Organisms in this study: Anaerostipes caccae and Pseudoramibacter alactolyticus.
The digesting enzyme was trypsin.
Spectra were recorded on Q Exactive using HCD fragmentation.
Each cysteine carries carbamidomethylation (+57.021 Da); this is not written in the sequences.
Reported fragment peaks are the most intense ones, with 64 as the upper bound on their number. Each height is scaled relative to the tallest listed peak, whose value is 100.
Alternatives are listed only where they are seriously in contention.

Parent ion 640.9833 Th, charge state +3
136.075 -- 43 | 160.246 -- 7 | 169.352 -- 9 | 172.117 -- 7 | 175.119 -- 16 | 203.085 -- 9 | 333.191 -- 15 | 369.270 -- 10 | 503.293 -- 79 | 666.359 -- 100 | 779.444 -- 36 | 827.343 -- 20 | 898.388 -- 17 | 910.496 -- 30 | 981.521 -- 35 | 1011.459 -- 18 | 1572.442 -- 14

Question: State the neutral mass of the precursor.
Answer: The calculation (m/z − 1.00728) × 3 returns 1919.928 Da.

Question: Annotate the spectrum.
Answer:
mz,ion
175.119,y1
333.191,y3
503.293,y5
666.359,y6
779.444,y7
910.496,y8
981.521,y9
827.343,b7
1011.459,b9
203.085,AM internal
136.075,immonium Y

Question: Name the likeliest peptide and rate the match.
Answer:
* IGDFACYIAMLYGLSAR - very high

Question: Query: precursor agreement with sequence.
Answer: theoretical_mz=640.9831; error=+0.4 ppm.

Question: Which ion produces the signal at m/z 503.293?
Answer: m/z 503.293 is identified as y5, representing the last 5 residues (GLSAR), charge 1+.

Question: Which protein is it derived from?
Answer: Uncharacterized protein (ANACAC_00962, B0MC19, Anaerostipes caccae), residues 133 to 149.